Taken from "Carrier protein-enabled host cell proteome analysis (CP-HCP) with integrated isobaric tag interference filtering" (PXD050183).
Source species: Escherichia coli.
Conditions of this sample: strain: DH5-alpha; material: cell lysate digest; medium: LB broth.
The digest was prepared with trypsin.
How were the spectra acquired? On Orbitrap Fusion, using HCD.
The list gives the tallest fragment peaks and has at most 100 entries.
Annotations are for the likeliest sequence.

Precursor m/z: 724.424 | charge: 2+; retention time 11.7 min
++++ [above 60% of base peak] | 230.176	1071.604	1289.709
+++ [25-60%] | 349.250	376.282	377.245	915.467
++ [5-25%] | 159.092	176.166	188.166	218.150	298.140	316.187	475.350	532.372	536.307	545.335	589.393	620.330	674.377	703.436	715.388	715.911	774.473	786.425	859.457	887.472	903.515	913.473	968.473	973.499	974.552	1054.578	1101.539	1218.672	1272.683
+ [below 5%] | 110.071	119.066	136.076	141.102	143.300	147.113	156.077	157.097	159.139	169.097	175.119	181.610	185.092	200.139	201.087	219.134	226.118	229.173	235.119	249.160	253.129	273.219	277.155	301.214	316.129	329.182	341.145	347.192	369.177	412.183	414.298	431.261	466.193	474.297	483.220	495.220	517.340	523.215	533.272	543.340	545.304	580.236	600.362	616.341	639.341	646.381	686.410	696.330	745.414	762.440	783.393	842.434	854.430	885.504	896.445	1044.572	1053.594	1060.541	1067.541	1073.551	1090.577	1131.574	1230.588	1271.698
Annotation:
ion	m/z
y9	1071.604
b1	377.245
a1	349.250
y1	376.282
y4	589.393
y6	774.473
y5	703.436
b4	674.377
y7	903.515
y3	532.372
prec-17^2+	715.911
b8	973.499
y8	974.552
PAE internal	298.140
y9^2+	536.307
y9-17	1054.578
y2	475.350
b3	545.335
b6	859.457
PA internal	169.097
b5	745.414
a4	646.381
y9-18	1053.594
b2	474.297
y5-17	686.410
a3	517.340
PA-28 internal	141.102
AE internal	201.087
b6-17	842.434
y7-18	885.504
GV internal	157.097
Potential peptides:
#1 (tmt)-FPAEANGGVK(tmt): firm
Formula: C60[13C]8H108N14[15N]2O18; Cleavages seen: 9 of 9; Source protein: KHG/KDPG aldolase (eda, P0A957); Species: Escherichia coli; Peptide ends: one end was not made by the enzyme; Residues whose order the peaks leave open: none